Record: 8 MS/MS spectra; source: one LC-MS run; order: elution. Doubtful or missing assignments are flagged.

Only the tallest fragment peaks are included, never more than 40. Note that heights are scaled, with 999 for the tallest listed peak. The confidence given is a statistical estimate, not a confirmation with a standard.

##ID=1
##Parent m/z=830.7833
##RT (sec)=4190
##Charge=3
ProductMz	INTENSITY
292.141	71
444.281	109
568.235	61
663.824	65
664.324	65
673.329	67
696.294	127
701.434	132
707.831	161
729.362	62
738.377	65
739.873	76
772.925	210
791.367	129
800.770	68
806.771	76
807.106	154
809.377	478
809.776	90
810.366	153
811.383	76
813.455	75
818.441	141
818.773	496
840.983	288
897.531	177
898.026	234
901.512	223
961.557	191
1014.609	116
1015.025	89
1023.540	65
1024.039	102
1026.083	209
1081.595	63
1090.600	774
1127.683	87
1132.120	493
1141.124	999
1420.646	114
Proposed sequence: AHTEEQIPQGATVLIAETRPISK with an M+1 precursor (99%)
Elemental formula: C108H181N31O36
Intensity explained: 77%
Backbone bonds with an ion: 12 of 22
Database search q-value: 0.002
Annotation: y4 = 444.281; y6 = 701.434; y8 = 901.512; y9 = 1014.609; y10 = 1127.683; y16^2+ = 840.983; y17^2+ = 897.531; y18^2+ = 961.557; y19^2+ = 1026.083; y20^2+ = 1090.600; y21^2+ = 1141.124; y22^3+ = 806.771; b5 = 568.235; b6 = 696.294; b7 = 809.377; b14^2+ = 738.377; b19^2+ = 1023.540; y7-NH3 = 813.455; y20-H2O^2+ = 1081.595; y21-H2O^2+ = 1132.120; b3-H2O = 292.141; b7-H2O = 791.367; b13-NH3^2+ = 673.329; b14-H2O^2+ = 729.362; b19-NH3^2+ = 1015.025; y22^3+ M+1 = 807.106; y17^2+ M+1 = 898.026; b19^2+ M+1 = 1024.039

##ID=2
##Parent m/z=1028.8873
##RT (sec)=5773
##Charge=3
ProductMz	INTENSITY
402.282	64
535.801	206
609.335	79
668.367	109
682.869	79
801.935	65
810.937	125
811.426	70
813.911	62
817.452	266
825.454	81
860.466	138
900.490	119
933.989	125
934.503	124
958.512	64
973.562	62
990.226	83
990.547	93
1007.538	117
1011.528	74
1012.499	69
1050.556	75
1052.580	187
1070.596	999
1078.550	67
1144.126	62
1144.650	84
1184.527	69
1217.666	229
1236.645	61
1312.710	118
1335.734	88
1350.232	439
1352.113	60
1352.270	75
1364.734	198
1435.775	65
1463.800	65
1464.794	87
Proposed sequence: DVAVPLSDRVPGLDSVVFFPGVGSVGDKVR with an M+1 precursor (90%)
Elemental formula: C139H223N37O42
Intensity explained: 67%
Backbone bonds with an ion: 10 of 29
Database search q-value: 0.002
Annotation: y3 = 402.282; y8 = 817.452; y11 = 1070.596; y11^2+ = 535.801; y12 = 1217.666; y12^2+ = 609.335; y13 = 1364.734; y13^2+ = 682.869; y14 = 1463.800; y16^2+ = 825.454; y22^2+ = 1144.126; y26^2+ = 1350.232; b10 = 1052.580; b16^2+ = 810.937; b17^2+ = 860.466; b19^2+ = 1007.538; y24-NH3^2+ = 1236.645; b16-H2O^2+ = 801.935; y14 M+1 = 1464.794

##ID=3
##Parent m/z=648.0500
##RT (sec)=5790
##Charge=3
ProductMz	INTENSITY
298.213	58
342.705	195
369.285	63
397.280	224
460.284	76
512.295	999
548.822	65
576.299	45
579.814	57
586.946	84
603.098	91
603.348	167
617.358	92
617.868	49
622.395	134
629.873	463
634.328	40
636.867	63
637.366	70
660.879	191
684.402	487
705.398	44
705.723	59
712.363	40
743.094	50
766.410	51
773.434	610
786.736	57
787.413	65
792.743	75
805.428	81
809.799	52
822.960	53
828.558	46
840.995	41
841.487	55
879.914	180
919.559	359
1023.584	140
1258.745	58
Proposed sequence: LAIVPGASPIPELPGIQ[+0.9840]IR (85%)
Elemental formula: C90H152N22O25
Intensity explained: 62%
Backbone bonds with an ion: 6 of 18
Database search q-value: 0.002
Annotation: y6 = 684.402; y6^2+ = 342.705; y9 = 1023.584; y9^2+ = 512.295; y11^2+ = 617.358; y12^2+ = 660.879; y15^2+ = 773.434; b3 = 298.213; b4 = 397.280; b7 = 622.395; b10 = 919.559; b13 = 1258.745; a4 = 369.285

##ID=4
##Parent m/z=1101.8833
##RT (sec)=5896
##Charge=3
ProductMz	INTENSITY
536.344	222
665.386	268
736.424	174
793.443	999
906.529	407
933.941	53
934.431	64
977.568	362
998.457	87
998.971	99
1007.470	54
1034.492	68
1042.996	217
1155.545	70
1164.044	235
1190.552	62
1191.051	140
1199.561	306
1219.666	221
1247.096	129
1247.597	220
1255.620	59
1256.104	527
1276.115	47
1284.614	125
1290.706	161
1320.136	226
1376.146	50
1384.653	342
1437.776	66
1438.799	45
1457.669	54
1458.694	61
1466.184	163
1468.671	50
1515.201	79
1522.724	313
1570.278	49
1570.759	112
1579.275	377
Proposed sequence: LINLASAEGHPAQ[+0.9840]VMDMSFANQALGAEYIIK (50%) or LIN[+0.9840]LASAEGHPAQVMDMSFANQALGAEYIIK (25%)
Annotation under the best match: y4 = 536.344; y5 = 665.386; y6 = 736.424; y7 = 793.443; y8 = 906.529; y9 = 977.568; y11 = 1219.666; y12 = 1290.706; y13 = 1437.776; b18^2+ = 933.941; b19^2+ = 1007.470; b20^2+ = 1042.996; b22^2+ = 1164.044; b23^2+ = 1199.561; b24^2+ = 1256.104; b25^2+ = 1284.614; b26^2+ = 1320.136; b27^2+ = 1384.653; b28^2+ = 1466.184; b29^2+ = 1522.724; b30^2+ = 1579.275; b23-H2O^2+ = 1190.552; b23-NH3^2+ = 1191.051; b24-H2O^2+ = 1247.096; b24-NH3^2+ = 1247.597; b27-NH3^2+ = 1376.146; b28-NH3^2+ = 1457.669; b30-H2O^2+ = 1570.278; b30-NH3^2+ = 1570.759

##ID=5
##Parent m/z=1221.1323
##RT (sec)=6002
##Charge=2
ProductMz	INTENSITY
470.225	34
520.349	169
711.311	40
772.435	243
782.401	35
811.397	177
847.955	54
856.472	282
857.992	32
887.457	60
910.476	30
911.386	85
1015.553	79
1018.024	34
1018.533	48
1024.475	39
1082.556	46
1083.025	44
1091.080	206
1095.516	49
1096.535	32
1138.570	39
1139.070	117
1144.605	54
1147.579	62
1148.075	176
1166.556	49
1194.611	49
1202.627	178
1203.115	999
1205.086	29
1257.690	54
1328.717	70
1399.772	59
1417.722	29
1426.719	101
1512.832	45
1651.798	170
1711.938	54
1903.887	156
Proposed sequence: QMPGSLDQALAALEKDHDFLLK with an M+1 precursor (99%)
Elemental formula: C108H174N28O34S
Intensity explained: 58%
Backbone bonds with an ion: 12 of 21
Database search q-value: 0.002
Annotation: y4 = 520.349; y6 = 772.435; y7 = 887.457; y8 = 1015.553; y9 = 1144.605; y10 = 1257.690; y11 = 1328.717; y12 = 1399.772; y13 = 1512.832; y15 = 1711.938; y15^2+ = 856.472; y20^2+ = 1091.080; b21^2+ = 1147.579; y15-NH3^2+ = 847.955; y20-NH3^2+ = 1082.556; y21-NH3^2+ = 1148.075; b7-H2O = 711.311; b9-NH3 = 911.386; b10-NH3 = 1024.475; b11-NH3 = 1095.516; b12-NH3 = 1166.556; b16-NH3 = 1651.798; b18-NH3 = 1903.887; b21-H2O^2+ = 1138.570; b21-NH3^2+ = 1139.070; int. PGSLD = 470.225

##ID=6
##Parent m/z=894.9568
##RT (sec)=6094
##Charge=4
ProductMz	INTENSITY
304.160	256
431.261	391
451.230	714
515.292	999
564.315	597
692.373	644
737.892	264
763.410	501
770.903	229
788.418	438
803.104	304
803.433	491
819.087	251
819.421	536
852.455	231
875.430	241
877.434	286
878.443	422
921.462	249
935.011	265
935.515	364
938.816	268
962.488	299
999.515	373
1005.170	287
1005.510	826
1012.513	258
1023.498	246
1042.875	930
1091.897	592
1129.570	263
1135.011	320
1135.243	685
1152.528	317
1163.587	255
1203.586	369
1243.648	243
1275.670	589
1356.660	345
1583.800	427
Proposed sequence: IAATQVKDIYQ[+0.9840]KNPPTVSPSATIEEMAQIFER (35%) or IAATQ[+0.9840]VKDIYQKNPPTVSPSATIEEMAQIFER (30%) or IAATQVKDIYQKN[+0.9840]PPTVSPSATIEEMAQIFER (15%)
Annotation under the best match: y2 = 304.160; y3 = 451.230; y4 = 564.315; y5 = 692.373; y6 = 763.410; y8 = 1023.498; y9 = 1152.528; b13^2+ = 737.892; b17^2+ = 935.011; b26^3+ = 938.816; b27^3+ = 962.488; b28^3+ = 1005.170; b29^3+ = 1042.875; b30^3+ = 1091.897; y7-NH3 = 877.434; b17^2+ M+1 = 935.515; b28^3+ M+1 = 1005.510

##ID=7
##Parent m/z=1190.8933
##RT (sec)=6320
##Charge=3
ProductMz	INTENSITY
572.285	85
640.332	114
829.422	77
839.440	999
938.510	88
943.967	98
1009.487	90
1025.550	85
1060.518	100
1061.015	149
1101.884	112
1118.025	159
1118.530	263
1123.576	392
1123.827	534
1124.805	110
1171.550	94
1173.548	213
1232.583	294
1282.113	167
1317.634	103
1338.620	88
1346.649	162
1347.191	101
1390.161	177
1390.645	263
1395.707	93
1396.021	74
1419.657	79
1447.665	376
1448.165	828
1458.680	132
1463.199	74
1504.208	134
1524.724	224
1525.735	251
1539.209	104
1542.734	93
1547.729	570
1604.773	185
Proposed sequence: SSSTISIDSEVTQDSFNNGIVHEITTMELAGMR with an M+1 precursor (80%)
Annotation: y9 = 1009.487; y15^2+ = 829.422; y19^2+ = 1060.518; y20^2+ = 1118.025; y22^2+ = 1232.583; y23^2+ = 1282.113; y24^2+ = 1346.649; y25^2+ = 1390.161; y27^2+ = 1504.208; y28^2+ = 1547.729; b27^2+ = 1447.665; y21-NH3^2+ = 1173.548; y28-NH3^2+ = 1539.209; b13-H2O = 1317.634; y19^2+ M+1 = 1061.015; y20^2+ M+1 = 1118.530; b27^2+ M+1 = 1448.165

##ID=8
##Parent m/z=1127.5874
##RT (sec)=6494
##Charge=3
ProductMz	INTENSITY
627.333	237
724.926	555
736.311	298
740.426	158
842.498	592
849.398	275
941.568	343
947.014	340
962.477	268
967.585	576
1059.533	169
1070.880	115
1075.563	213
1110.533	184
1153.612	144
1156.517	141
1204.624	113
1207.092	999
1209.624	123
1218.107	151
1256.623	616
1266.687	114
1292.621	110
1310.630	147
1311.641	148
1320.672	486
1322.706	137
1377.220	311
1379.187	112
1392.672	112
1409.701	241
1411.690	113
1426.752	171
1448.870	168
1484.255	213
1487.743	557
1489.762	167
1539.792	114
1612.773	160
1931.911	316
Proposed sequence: none found

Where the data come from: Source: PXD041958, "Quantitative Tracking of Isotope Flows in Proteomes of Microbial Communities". The study develops a proteomic stable isotope probing method that identifies and quantifies 15N incorporation into thousands of proteins from microbial community samples. It was validated with acid mine drainage biofilm standards of known 15N enrichment and then used to follow 15N flow from established into regrowing biofilms over time. These runs are repeat injections of one dynamic SIP sample at the first time point. Chemoautotrophic acid mine drainage biofilms grown in laboratory bioreactors with (15NH4)2SO4 as nitrogen source; whole-cell protein extract digested and analysed by LC-MS/MS on an LTQ Orbitrap Velos with Orbitrap MS2. Sample conditions: organism: acid mine drainage microbial community; material: biofilm; time: time point 0; setting: laboratory bioreactor, 40 °C, aerobic. The sample was digested using trypsin. MS instrument: LTQ Orbitrap Velos | fragmentation: CID.